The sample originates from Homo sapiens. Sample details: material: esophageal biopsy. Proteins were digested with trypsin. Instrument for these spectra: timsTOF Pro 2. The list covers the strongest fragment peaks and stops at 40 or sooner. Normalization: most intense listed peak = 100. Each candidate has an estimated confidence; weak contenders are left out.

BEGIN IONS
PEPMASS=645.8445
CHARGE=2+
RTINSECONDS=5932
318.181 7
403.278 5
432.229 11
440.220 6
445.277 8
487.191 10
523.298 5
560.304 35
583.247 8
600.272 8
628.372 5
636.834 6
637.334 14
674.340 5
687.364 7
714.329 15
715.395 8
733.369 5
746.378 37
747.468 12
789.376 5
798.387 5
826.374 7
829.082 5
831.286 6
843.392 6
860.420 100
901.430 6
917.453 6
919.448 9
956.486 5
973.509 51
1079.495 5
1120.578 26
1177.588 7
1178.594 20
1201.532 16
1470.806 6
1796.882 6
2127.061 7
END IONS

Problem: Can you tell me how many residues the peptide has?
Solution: Peptide length = 11 residues.

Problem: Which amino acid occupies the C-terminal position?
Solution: The residue is lysine (K).

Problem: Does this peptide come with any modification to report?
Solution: No, none.

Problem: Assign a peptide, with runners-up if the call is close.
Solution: LGFINWDAINK
How sure: secure

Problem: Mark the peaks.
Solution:
- 318.181: b3
- 445.277: y4
- 487.191: int(NWDA)
- 560.304: y5
- 636.834: parent-H2O++
- 637.334: parent-NH3++
- 746.378: y6
- 843.392: y7-NH3
- 860.420: y7
- 917.453: b8
- 956.486: y8-NH3
- 973.509: y8
- 1120.578: y9

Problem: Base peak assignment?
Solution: m/z 860.420, ion y7, the last 7 residues (NWDAINK), charge 1+.